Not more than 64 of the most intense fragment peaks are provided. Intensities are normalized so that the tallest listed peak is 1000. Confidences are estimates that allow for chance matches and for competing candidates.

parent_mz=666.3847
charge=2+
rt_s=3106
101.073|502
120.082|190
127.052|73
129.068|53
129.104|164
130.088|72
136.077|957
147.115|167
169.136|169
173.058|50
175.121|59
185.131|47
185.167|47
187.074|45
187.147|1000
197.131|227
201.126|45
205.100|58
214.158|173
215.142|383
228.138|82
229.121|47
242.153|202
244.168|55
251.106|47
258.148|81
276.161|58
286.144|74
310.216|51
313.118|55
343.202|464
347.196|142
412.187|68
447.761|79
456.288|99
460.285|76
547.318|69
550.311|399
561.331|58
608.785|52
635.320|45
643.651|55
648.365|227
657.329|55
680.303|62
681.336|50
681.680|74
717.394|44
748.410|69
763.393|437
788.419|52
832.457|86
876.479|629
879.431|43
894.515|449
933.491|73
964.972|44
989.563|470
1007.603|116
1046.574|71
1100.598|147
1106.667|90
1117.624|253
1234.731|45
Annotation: immonium Q (101.07); y1-H2O (129.10); y1-NH3 (130.09); y1 (147.12); internal-LA (185.13); a2 (187.15); b2-H2O (197.13); internal-LD-CO (201.13); internal-LQ-CO (214.16); b2 (215.14); internal-LD (229.12); internal-LQ (242.15); y2-H2O (258.15); y2 (276.16); b3 (343.20); y3 (347.20); b4 (456.29); y4 (460.29); y10-H2O²⁺ (550.31); y5 (561.33); y6 (648.37); y7 (763.39); y8 (876.48); y9 (989.56); y10-NH3 (1100.60); y10 (1117.62)
Likeliest peptide: TLQILDSTLAEK (secure, 99%)
Chemical formula: C58H102N14O21
Theoretical neutral mass: 1330.7344 Da
Mass error: +15.3 ppm
Cleavages seen: 10 of 11
Order not shown by the fragments: T1-L2

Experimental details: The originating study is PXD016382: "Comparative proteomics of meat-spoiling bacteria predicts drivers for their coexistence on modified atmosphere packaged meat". The proteins had been digested by trypsin. Recorded with HCD fragmentation (instrument: Q Exactive HF-X).